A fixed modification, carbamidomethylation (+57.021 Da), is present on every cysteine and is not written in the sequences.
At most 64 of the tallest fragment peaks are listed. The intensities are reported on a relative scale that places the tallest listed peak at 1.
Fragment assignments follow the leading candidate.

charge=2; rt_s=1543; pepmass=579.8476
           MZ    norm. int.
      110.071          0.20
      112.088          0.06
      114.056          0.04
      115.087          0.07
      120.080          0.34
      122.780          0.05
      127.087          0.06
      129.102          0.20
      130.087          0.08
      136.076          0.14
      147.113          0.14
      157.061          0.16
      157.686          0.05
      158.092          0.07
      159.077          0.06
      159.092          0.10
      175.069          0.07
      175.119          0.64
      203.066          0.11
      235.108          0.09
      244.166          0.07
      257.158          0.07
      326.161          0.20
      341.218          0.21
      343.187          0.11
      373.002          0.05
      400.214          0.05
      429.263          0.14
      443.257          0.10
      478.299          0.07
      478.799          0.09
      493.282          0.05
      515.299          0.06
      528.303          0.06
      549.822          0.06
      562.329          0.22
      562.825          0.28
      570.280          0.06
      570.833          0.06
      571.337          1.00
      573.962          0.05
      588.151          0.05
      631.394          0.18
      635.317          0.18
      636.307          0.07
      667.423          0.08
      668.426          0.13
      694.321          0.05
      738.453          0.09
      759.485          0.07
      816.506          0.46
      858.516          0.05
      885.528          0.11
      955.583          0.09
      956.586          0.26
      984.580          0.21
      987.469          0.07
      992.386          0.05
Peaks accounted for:
| m/z | ion |
|---|---|
| 112.088 | immonium R-17 |
| 120.080 | immonium F |
| 158.092 | y1-17 |
| 159.092 | immonium W |
| 175.119 | y1 |
| 257.158 | y2-17 |
| 326.161 | b2-17 |
| 343.187 | b2 |
| 443.257 | b7^2+ |
| 478.299 | y8-17^2+ |
| 528.303 | b4 |
| 571.337 | precursor-17^2+ |
| 631.394 | y5 |
| 759.485 | y6 |
| 816.506 | y7 |
| 955.583 | y8-17 |
| 956.586 | a8 |
| 984.580 | b8 |
Best hit: WRGKPLFVR
Probability correct: 99%
Other possibilities: n/a
Mods: none; Molecular formula: C56H87N17O10; Calculated monoisotopic mass: 1157.6822 Da; Bonds covered: 5 of 8; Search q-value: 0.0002; Precursor neutral mass: 1157.681 Da; Residues whose order the peaks leave open: W1-R2, P5-F7

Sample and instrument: The study covers Homo sapiens and Mus musculus. Digestion: trypsin. Acquired with HCD fragmentation.